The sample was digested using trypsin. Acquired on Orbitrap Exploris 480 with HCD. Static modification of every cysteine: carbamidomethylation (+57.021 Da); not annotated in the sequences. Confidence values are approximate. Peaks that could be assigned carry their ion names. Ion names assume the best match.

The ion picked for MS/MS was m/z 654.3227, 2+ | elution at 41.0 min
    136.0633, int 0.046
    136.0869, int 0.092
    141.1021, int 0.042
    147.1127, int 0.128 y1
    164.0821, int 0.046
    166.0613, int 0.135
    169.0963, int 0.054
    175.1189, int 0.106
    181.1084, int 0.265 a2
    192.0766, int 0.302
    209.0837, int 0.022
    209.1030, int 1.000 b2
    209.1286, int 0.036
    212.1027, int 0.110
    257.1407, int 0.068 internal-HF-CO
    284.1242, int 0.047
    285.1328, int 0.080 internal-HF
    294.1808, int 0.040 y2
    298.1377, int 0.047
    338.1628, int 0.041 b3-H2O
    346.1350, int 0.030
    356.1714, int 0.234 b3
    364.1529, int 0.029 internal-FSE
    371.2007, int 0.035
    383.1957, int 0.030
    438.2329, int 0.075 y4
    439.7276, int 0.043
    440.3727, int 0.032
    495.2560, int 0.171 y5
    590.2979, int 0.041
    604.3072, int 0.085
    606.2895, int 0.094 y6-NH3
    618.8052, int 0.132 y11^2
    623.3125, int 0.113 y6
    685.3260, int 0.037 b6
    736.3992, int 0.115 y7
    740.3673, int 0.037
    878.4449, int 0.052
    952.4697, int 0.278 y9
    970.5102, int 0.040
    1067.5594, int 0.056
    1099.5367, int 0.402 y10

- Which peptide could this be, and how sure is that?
  AHFSEIQGSGFK (confidence 0.99)

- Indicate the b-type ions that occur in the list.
  b2, b3 and b6.

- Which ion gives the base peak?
  m/z 209.1030: b2, the first 2 residues (AH), charge 1+.

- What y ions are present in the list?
  y1, y2, y4, y5, y6, y7, y9, y10 and y11.